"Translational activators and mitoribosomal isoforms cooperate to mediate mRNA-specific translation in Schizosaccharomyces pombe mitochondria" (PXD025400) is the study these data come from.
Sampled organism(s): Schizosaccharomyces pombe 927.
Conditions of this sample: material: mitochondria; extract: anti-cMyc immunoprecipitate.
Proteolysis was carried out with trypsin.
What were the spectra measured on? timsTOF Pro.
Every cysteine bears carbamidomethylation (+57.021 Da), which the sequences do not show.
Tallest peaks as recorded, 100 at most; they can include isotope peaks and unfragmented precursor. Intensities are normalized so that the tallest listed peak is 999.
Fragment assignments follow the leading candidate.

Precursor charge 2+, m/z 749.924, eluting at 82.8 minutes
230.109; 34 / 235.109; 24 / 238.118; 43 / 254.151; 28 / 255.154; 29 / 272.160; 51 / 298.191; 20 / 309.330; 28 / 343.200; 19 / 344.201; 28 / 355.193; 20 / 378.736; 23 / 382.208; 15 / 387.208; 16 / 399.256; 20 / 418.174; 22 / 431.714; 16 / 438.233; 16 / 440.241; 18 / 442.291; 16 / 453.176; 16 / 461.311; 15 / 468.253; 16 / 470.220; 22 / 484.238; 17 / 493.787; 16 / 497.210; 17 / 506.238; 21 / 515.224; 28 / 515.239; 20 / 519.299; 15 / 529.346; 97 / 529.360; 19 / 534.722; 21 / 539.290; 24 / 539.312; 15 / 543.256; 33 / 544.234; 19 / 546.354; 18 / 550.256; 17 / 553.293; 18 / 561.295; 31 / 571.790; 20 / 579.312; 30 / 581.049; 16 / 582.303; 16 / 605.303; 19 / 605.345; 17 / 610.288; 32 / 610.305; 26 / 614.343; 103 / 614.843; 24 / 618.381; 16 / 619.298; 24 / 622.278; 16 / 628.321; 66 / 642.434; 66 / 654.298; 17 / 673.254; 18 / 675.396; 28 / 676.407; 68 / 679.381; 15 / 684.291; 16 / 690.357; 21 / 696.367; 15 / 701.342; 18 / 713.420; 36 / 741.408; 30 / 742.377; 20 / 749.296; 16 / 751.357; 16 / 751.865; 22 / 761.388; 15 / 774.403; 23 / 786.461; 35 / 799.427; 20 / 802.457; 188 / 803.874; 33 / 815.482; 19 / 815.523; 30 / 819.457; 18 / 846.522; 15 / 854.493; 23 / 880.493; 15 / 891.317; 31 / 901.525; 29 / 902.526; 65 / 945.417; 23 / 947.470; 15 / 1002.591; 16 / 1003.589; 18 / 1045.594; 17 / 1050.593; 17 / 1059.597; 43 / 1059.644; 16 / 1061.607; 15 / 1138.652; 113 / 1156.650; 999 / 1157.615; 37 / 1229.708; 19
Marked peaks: 529.346 -> y5 | 642.434 -> y6 +I | 802.457 -> y7 +C | 901.525 -> y8 +V | 1002.591 -> y9 +T | 1059.597 -> y10 +G | 1156.650 -> y11 +P | 614.343 -> y12^2+ +A | 272.160 -> b3 +ASL | 343.200 -> b4 +A | 1138.652 -> y11-H2O | 605.345 -> y12-H2O^2+ | 254.151 -> b3-H2O | 679.381 -> b8-H2O | 741.408 -> precursor-NH3^2+ | 387.208 -> int CIL | 418.174 -> int GTVC | 614.843 -> y12^2+ isotope | 1003.589 -> y9 isotope
ID: ASLAPGTVCILLAGR
ID confidence: 99%
PTMs: only the fixed ones
Explained intensity: 50%
Protein: Large ribosomal subunit protein eL6 (rpl6, P79071)
Observed mass: 1497.833 Da
Order not fixed by the main ion series: A1-L3, L11-R15